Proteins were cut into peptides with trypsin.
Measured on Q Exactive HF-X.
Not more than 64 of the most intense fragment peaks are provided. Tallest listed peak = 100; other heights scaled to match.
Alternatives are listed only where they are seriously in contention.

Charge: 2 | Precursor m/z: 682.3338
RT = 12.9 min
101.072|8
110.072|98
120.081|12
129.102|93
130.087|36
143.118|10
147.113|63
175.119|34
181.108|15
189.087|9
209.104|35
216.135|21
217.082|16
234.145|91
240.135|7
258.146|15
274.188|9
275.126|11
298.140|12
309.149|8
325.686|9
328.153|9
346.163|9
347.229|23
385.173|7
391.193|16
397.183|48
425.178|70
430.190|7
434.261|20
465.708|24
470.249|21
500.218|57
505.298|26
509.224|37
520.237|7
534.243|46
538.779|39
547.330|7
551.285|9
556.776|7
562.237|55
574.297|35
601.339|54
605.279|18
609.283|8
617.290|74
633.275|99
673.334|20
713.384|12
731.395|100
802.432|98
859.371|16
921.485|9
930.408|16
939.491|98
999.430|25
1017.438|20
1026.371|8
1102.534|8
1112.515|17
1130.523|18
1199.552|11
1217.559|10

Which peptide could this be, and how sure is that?
SEAHHAPEASLSK (confident, 99%)

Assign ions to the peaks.
110.072: Imm-H
129.102: y1-H2O
130.087: y1-NH3
147.113: y1
181.108: internal AH-CO
189.087: a2
209.104: internal AH
216.135: y2-H2O
217.082: b2
234.145: y2
275.126: internal HH
298.140: internal APE
346.163: internal AHH
347.229: y3
385.173: internal PEAS
397.183: a4
425.178: b4
430.190: b8++
434.261: y4
465.708: b9++
470.249: y9++
500.218: b10-H2O++
505.298: y5
509.224: b10++
534.243: a5
538.779: y10++
562.237: b5
574.297: y11++
605.279: a6
609.283: b12++
633.275: b6
673.334: precursor-H2O++
713.384: y7-H2O
731.395: y7
802.432: y8
859.371: b8
921.485: y9-H2O
930.408: b9
939.491: y9
999.430: b10-H2O
1017.438: b10
1102.534: a11
1112.515: b11-H2O
1130.523: b11
1199.552: b12-H2O
1217.559: b12

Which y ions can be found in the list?
y1, y2, y3, y4, y5, y7, y8, y9, y10 and y11.